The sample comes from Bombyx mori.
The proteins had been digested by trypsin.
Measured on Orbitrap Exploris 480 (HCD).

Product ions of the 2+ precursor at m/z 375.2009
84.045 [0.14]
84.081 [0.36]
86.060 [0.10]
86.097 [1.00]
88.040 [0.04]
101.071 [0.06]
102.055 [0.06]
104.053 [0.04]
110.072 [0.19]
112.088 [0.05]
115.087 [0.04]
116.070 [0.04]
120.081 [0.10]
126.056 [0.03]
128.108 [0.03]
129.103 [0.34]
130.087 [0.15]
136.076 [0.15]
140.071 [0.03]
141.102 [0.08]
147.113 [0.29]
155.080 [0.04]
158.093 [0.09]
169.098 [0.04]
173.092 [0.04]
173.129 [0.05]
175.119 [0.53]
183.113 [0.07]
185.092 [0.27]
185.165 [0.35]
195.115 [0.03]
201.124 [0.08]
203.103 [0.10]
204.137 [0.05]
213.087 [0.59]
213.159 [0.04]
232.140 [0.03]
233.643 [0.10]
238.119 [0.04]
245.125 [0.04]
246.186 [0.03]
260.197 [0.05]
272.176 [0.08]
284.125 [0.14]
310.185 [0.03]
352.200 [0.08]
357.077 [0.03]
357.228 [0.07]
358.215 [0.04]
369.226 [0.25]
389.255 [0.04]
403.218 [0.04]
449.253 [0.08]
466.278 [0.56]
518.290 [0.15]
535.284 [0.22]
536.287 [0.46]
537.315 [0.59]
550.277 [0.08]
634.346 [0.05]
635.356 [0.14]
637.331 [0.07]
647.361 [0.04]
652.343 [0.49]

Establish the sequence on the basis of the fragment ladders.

The precursor at m/z 375.2009 with charge 2+ has a neutral mass of 748.387 Da.

Take water plus a proton (19.018) as the start and read the y series from the C-terminus:
y1 175.119: +156.101 = R
y3 369.226: +194.107 = maybe P + P
y4 466.278: +97.052 = P
y5 537.315: +71.037 = A
y6 652.343: +115.028 = D
Step from the last y ion to MH+: 97.05 = P

Here is the b series, read from the N-terminus and starting from a proton (1.007):
b2 213.087: +212.080 = a gap, perhaps D + P
b3 284.125: +71.038 = A

That gives PDAP(194.107 Da)R; these steps do not settle the rest.

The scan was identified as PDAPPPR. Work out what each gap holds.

194.107: PP, 194.106 by calculation
Calculated mass 748.387 Da; observed 748.387 Da.

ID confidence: 0.99
Interpreted peaks:
mz,ion
175.119,y1+
369.226,y3+
466.278,y4+
233.643,y4++
537.315,y5+
652.343,y6+
213.087,b2+
284.125,b3+
158.093,y1-NH3+
352.200,y3-NH3+
449.253,y4-NH3+
185.092,a2+
88.040,imm(D)
112.088,imm(R-NH3)